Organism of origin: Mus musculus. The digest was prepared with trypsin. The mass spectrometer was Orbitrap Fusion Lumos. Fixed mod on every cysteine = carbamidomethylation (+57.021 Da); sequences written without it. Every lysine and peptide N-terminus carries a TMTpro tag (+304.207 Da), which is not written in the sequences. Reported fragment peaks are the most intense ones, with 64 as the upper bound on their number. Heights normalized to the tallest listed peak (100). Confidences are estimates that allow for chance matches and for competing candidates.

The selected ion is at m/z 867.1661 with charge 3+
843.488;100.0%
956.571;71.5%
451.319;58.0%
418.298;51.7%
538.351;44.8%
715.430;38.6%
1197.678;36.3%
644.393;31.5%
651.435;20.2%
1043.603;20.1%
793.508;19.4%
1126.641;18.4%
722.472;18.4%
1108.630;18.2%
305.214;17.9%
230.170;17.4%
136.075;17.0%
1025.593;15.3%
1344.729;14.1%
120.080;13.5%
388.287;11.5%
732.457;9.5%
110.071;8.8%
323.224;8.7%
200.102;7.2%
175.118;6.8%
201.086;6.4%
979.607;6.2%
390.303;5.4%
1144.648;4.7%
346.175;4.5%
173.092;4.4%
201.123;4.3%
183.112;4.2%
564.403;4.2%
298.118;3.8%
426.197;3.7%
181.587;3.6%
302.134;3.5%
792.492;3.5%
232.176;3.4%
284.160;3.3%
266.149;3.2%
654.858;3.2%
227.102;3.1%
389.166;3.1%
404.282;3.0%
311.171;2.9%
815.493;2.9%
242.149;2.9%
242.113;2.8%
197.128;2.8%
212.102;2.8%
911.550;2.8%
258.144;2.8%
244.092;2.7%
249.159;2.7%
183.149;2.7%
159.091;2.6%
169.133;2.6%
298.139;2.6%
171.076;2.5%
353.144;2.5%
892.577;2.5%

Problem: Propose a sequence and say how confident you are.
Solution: LPEAQLSTAEYISVAALSK (confidence 0.99)

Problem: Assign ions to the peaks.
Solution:
b5	843.49
b6	956.57
y1	451.32
b1	418.30
y2	538.35
b4	715.43
b9-H2O	1197.68
b3	644.39
y3	651.44
b7	1043.60
y5	793.51
b8-H2O	1126.64
y4	722.47
whole tag	305.21
immonium Y	136.08
b7-H2O	1025.59
b10	1344.73
AQ internal	200.10
EA internal	201.09
y7	979.61
a1	390.30
b8	1144.65
TA internal	173.09
LS internal	201.12
LS-H2O internal	183.11
PEAQ internal	426.20
TAE internal	302.13
PE internal	227.10
STAE internal	389.17
a5	815.49
QL internal	242.15
SVA internal	258.14
PEA internal	298.14
y6	892.58

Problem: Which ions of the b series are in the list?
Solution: b1, b3, b4, b5, b6, b7, b8 and b10.

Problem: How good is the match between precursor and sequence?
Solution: The error is 0.0 ppm relative to the theoretical m/z of 867.1661.

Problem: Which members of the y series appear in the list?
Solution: y1, y2, y3, y4, y5, y6 and y7.